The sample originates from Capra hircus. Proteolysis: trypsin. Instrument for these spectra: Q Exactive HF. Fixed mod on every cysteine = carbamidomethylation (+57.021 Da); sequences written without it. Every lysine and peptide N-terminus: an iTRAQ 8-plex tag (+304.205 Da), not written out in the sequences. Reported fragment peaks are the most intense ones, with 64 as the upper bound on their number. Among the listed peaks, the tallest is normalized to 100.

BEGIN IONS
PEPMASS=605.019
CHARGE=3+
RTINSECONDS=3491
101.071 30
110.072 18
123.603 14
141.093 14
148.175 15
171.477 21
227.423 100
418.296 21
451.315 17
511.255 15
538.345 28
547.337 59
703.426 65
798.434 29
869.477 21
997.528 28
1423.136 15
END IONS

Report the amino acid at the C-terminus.
The residue is arginine (R).

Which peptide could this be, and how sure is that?
LEVGIQAMEHLIR (confidence 90%)

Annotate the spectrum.
y4	538.345
y6 +ME	798.434
y7 +A	869.477
y8 +Q	997.528
b1 +L	418.296
b2 +E	547.337
b4 +VG	703.426
imm Q	101.071
imm H	110.072

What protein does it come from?
General vesicular transport factor p115 (USO1, A0A452EJA3), residues 55 to 67 (shared; other genes: 2).

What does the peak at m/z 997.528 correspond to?
Peak at m/z 997.528, assigned y8: the last 8 residues (QAMEHLIR), charge 1+.

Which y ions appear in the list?
y4, y6, y7 and y8.

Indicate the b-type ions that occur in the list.
b1, b2 and b4.